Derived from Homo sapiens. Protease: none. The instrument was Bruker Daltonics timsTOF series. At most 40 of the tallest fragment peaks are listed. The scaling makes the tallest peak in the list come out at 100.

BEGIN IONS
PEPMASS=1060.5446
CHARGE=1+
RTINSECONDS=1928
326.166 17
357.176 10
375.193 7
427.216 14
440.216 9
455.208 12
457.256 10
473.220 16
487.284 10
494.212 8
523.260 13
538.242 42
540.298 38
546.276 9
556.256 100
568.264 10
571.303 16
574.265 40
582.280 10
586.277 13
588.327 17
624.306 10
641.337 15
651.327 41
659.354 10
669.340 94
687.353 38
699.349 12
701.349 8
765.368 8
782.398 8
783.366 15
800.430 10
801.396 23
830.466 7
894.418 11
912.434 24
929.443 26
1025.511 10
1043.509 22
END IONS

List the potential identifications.
ETIETINQL
Chance of being right: 99%

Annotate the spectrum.
y_4 = 487.284 | y_5 = 588.327 | y_7 = 830.466 | b_4 = 473.220 | b_5 = 574.265 | b_6 = 687.353 | b_7 = 801.396 | b_8 = 929.443 | y_5-NH3 = 571.303 | y_6-H2O = 699.349 | b_4-H2O = 455.208 | b_5-H2O = 556.256 | b_6-H2O = 669.340 | b_7-H2O = 783.366 | b_8-NH3 = 912.434 | a_5 = 546.276 | a_6 = 659.354 | precursor-NH3 = 1043.509 | internal-IETI = 457.256

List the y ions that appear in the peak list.
y4, y5 and y7.